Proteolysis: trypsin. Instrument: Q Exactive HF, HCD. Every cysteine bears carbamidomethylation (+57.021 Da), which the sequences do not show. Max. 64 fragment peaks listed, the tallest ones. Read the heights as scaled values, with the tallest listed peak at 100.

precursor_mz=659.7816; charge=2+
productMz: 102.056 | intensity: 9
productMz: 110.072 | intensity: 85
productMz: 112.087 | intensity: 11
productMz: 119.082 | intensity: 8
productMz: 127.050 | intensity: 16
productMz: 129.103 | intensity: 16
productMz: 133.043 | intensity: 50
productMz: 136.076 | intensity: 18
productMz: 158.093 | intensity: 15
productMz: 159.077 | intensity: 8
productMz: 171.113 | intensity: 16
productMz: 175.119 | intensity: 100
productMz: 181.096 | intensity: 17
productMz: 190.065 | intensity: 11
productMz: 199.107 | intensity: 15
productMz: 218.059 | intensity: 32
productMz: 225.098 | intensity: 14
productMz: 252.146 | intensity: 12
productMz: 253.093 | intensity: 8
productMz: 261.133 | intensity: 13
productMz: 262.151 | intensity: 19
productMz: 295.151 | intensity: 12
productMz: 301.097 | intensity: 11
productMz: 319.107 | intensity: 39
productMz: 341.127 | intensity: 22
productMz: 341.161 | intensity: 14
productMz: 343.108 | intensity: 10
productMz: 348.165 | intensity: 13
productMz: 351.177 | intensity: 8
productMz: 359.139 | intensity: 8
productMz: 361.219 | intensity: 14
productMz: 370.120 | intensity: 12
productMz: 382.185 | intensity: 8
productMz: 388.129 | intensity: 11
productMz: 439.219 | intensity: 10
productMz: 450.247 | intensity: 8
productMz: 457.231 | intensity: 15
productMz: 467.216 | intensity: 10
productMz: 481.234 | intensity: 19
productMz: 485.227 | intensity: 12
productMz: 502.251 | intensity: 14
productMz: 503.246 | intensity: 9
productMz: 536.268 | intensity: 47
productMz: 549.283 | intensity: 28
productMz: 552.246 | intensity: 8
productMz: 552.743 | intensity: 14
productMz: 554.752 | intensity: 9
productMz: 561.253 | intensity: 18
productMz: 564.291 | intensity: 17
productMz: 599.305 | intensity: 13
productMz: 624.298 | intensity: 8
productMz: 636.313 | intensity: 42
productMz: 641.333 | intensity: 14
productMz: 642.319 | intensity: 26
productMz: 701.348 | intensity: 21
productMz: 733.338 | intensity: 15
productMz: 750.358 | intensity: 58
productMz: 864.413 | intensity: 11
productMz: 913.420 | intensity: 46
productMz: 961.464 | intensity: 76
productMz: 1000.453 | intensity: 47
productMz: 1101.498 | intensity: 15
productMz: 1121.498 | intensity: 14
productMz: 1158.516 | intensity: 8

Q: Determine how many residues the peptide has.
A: Length: 12 residues.

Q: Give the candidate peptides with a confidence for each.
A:
* CGTSYNSGMVSR	confident

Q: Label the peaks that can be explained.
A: y1 at 175.119 | y7 at 750.358 | a1 at 133.043 | y9 at 1000.453 | y8 at 913.420 | y6 at 636.313 | b3 at 319.107 | b2 at 218.059 | y5 at 549.283 | y2 at 262.151 | imm. Y at 136.076 | y10 at 1101.498 | y1-NH3 at 158.093 | y3 at 361.219 | b3-H2O at 301.097 | a2 at 190.065 | b4-H2O at 388.129 | imm. R-NH3 at 112.087 | y11 at 1158.516 | int. GT at 159.077

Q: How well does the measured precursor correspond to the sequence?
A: The error is +3.4 ppm, given a calculated m/z of 659.7794.

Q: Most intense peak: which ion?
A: m/z 175.119 is assigned as y1, that is, the last residue (R), charge 1+.

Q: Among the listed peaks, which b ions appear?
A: b2 and b3.